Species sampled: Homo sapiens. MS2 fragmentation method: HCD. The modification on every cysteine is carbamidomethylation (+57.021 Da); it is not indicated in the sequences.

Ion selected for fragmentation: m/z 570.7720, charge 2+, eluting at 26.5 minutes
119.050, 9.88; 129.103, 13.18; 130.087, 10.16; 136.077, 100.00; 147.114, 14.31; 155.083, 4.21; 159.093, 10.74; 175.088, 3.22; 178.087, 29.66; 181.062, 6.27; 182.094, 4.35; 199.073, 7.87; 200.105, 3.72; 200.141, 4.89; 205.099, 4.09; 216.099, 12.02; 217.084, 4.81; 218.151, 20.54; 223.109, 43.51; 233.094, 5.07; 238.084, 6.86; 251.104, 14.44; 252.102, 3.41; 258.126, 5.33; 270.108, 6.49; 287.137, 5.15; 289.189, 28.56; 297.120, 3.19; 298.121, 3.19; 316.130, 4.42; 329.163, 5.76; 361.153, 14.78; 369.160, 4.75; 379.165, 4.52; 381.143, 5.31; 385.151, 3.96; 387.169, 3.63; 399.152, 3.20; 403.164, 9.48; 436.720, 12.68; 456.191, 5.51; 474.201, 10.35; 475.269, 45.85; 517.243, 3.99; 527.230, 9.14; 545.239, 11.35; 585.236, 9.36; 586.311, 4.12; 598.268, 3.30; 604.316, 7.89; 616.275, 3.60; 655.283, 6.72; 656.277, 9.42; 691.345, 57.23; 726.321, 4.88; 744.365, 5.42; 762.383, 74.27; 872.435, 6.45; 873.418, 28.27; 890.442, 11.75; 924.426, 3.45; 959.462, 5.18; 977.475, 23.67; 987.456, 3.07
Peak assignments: y1 +K (147.114) | y2 +A (218.151) | y3 +A (289.189) | y4 +W (475.269) | y5 +E (604.316) | y6 +S (691.345) | y7 +A (762.383) | y8 +Q (890.442) | y9 +S (977.475) | b2 +YS (251.104) | b3 +Q (379.165) | y1-18 (129.103) | y1-17 (130.087) | y2-18 (200.141) | y7-18 (744.365) | y8-18 (872.435) | y8-17 (873.418) | y8-18^2 (436.720) | y9-18 (959.462) | b2-18 (233.094) | b3-18 (361.153) | a2 (223.109) | internal SE-18 (199.073) | internal QA (200.105) | internal SQ (216.099) | internal SE (217.084) | internal WA (258.126) | internal SQA (287.137) | internal EW-18 (298.121) | internal EW (316.130) | internal WAA (329.163) | internal EWA-18 (369.160) | internal SEW-18 (385.151) | internal EWA (387.169) | internal SEW (403.164) | internal ASEW (474.201) | imm. Y (136.077) | imm. W (159.093)
Best match: YSQASEWAAK, 0.99
Modified residues: none
Molecular formula: C51H73N13O17
Monoisotopic mass: 1139.5247 Da
Error: +4.1 ppm
Protein's organism: Homo sapiens
Residues whose order the peaks leave open: none